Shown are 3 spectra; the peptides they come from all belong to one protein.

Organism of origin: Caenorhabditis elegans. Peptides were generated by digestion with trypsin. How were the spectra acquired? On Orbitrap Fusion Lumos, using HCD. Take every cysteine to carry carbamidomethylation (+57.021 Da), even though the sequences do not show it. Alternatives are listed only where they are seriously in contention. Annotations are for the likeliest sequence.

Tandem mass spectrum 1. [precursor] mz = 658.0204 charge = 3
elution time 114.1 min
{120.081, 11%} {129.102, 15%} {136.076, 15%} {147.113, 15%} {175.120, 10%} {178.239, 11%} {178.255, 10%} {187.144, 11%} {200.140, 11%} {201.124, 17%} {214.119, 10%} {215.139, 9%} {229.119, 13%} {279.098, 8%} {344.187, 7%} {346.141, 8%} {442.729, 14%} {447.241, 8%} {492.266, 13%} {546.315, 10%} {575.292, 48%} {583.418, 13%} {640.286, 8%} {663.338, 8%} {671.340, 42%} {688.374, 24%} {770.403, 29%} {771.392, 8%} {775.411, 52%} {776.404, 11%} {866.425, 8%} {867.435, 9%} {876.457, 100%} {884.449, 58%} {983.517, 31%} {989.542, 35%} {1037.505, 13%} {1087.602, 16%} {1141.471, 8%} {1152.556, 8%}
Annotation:
175.12	y1 +R
575.29	y5
688.37	y6 +I
775.41	y7 +S
876.46	y8 +T
989.54	y9 +I
671.34	b7
770.40	b8 +V
884.45	b9 +N
442.73	b9(2+)
983.52	b10 +V
492.27	b10(2+)
867.44	b9-NH3
187.14	int(IT-CO)
201.12	int(SI)
214.12	int(VN)
215.14	int(IT)
Sequence: AGEKDAVVNVITSISNAQR (99%)

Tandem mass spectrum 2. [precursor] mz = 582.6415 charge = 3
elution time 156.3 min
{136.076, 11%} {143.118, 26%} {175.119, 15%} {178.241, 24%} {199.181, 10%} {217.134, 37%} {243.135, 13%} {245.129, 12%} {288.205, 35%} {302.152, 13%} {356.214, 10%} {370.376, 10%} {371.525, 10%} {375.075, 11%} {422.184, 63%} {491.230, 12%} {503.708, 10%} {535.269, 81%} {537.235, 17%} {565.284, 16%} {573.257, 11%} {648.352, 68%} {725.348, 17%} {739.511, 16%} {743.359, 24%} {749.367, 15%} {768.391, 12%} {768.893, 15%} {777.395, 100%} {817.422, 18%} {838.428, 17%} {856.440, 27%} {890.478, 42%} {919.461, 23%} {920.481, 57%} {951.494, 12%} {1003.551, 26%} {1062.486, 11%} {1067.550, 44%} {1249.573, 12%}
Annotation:
175.12	y1 +R
422.18	y3 +CS
535.27	y4 +L
648.35	y5 +I
777.40	y6 +E
890.48	y7 +I
573.26	b6
743.36	b8 +AV
856.44	b9 +L
245.13	y2-NH3
725.35	b8-H2O
838.43	b9-H2O
143.12	a2
243.14	int(IE)
Sequence: GLGTDEAVLIEILCSR (99%)

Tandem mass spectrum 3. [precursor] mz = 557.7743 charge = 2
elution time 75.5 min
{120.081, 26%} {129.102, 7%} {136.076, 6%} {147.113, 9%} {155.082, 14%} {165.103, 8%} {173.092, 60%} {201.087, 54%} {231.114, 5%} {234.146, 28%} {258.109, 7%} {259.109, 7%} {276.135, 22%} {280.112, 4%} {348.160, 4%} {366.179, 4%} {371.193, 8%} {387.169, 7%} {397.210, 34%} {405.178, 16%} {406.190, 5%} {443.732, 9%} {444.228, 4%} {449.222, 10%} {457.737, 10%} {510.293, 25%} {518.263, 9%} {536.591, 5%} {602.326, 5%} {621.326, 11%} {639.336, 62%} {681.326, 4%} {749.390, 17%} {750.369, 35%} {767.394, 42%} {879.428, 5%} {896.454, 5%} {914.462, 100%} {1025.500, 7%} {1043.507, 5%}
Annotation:
147.11	y1 +K
234.15	y2 +S
397.21	y3 +Y
510.29	y4 +L
639.34	y5 +E
767.39	y6 +Q
914.46	y7 +F
457.74	y7(2+)
1043.51	y8 +E
201.09	b2 +AE
348.16	b3 +F
129.10	y1-H2O
621.33	y5-H2O
749.39	y6-H2O
750.37	y6-NH3
896.45	y7-H2O
449.22	y7-NH3(2+)
1025.50	y8-H2O
173.09	a2
258.11	int(QE)
276.14	int(FQ)
371.19	int(QEL)
387.17	int(EFQ-H2O)
405.18	int(EFQ)
518.26	int(FQEL)
120.08	Imm-F
136.08	Imm-Y
Sequence: AEFQELYSK (99%)

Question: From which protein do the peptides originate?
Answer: Annexin (nex-1, G5EEA8).

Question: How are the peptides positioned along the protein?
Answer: AGEKDAVVNVITSISNAQR (29-47), GLGTDEAVLIEILCSR (99-114), AEFQELYSK (284-292).

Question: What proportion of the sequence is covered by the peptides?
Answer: Residue count: 44 covered of 322 total (14%).